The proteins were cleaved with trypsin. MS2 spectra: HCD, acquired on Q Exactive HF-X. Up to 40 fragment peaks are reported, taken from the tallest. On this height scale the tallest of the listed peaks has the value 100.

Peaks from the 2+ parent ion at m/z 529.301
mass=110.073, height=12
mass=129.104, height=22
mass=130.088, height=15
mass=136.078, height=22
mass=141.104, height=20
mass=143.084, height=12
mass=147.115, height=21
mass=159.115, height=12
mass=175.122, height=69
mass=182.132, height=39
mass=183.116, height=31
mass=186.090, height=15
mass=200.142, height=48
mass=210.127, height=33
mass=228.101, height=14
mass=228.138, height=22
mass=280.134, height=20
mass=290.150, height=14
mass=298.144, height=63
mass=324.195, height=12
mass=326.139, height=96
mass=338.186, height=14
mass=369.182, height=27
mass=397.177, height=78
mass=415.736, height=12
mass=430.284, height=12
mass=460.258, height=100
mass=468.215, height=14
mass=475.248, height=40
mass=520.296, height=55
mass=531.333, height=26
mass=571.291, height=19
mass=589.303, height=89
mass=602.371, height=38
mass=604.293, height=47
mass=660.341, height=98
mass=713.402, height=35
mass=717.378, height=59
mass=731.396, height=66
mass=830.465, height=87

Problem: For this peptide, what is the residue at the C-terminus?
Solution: Arginine, i.e. R.

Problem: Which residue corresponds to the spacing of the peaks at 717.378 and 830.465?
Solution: gap=113.087; residue=leucine or isoleucine (L/I); residue mass=113.084

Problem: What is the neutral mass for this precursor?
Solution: Neutral mass = 2 × (m/z − 1.00728) = 1056.587 Da.

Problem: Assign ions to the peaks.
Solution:
Imm-H	110.073
Imm-Y	136.078
y1+	175.122
a2+	200.142
b2-H2O+	210.127
b2+	228.138
b3-NH3+	324.195
y2+	338.186
y6++	415.736
y3+	475.248
precursor-H2O++	520.296
y4+	604.293
y5+	717.378
y6+	830.465

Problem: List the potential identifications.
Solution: QVILEHYR, probability 99%

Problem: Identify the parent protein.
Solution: Iron-sulfur cluster assembly sulfur-transfer protein (Zn(2+)-dependent) (sufU, A0A1D2LW02, Brochothrix thermosphacta), residues 12 to 19.